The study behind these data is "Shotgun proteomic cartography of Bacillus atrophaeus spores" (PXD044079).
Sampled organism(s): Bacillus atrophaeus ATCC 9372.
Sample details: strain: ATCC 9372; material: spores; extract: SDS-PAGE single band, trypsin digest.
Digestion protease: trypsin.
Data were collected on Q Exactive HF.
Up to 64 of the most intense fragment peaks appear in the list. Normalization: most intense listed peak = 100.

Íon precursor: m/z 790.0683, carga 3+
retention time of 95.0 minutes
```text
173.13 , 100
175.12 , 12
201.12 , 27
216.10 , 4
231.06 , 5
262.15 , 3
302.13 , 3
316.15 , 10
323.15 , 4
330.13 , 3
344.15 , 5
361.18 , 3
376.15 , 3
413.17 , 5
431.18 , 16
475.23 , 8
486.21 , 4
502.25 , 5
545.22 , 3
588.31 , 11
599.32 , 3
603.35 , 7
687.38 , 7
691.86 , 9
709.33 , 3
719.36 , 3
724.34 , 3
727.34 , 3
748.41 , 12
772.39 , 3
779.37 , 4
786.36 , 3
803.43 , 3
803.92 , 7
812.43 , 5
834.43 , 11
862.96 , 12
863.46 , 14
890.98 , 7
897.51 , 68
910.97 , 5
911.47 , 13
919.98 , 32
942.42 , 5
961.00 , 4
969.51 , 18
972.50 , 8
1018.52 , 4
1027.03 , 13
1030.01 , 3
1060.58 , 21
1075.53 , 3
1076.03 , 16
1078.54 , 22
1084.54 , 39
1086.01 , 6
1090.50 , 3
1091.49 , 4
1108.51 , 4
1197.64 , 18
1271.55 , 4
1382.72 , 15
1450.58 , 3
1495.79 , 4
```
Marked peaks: 175.12 -> y1 +R; 361.18 -> y3 +GE; 475.23 -> y4 +N; 588.31 -> y5 +I; 687.38 -> y6 +V; 897.51 -> y8 +PL; 1060.58 -> y9 +Y; 1197.64 -> y10 +H; 599.32 -> y10²⁺; 1382.72 -> y12 +GQ; 691.86 -> y12²⁺; 1495.79 -> y13 +L; 748.41 -> y13²⁺; 812.43 -> y14²⁺ +Q; 862.96 -> y15²⁺ +T; 919.98 -> y16²⁺ +N; 969.51 -> y17²⁺ +V; 1027.03 -> y18²⁺ +D; 1084.54 -> y19²⁺ +D; 201.12 -> b2 +SL; 316.15 -> b3 +D; 431.18 -> b4 +D; 803.43 -> y14-H2O²⁺; 803.92 -> y14-NH3²⁺; 910.97 -> y16-H2O²⁺; 911.47 -> y16-NH3²⁺; 961.00 -> y17-NH3²⁺; 1018.52 -> y18-NH3²⁺; 1075.53 -> y19-H2O²⁺; 1076.03 -> y19-NH3²⁺; 413.17 -> b4-H2O; 173.13 -> a2; 216.10 -> int. NT; 231.06 -> int. DD; 323.15 -> int. GQH; 330.13 -> int. DDV; 486.21 -> int. GQHY; 863.46 -> y15²⁺ 13C
Rank 1: SLDDVNTQLGQHYPLVINGER
Assignment confidence: 99%
Matched intensity: 81%; Cleavages seen: 16 of 20; Protein: 1-pyrroline-5-carboxylate dehydrogenase (rocA, A0ABM5LUC8); Protein positions: 25-45; Precursor neutral mass: 2367.183 Da; Stretches of unproven order: S1-L2, G10-Q11, P14-L15, G19-E20